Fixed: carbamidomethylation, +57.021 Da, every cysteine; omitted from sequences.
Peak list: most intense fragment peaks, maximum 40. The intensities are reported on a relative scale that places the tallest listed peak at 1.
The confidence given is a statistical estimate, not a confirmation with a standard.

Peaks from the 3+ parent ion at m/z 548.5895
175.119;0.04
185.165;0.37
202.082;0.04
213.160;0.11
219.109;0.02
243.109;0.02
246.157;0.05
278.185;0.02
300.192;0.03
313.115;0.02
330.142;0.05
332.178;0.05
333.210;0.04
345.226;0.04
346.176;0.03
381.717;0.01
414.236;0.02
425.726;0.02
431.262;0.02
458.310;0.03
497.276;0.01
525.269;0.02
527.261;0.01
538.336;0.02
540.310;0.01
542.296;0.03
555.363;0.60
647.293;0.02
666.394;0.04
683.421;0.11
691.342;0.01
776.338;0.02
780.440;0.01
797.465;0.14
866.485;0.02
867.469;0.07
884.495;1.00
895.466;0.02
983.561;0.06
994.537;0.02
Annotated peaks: y1+ +R at 175.119 | y2+ +A at 246.157 | b6+ at 691.342 | b6++ at 346.176 | y6-CH4SO+ at 647.293 | y7-CH4SO+ at 776.338
Leading candidate: GRPGWHLECSAM[Oxidation]AR
Certainty: low
Other contenders: none in contention
Observed mass: 1642.747 Da
Likely also present: LVSNQPIVAR, 2+, precursor 548.83. Ions: b2+ at 213.160 | b3+ at 300.192 | y3+ at 345.226 | b4+ at 414.236 | y4+ at 458.310 | b5+ at 542.296 | y5+ at 555.363 | y6+ at 683.421 | y7+ at 797.465 | y8+ at 884.495 | y9+ at 983.561

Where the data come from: The sample derives from Mycobacterium tuberculosis H37Rv. Proteins were cut into peptides with trypsin. Mass spectrometer used: Orbitrap Eclipse.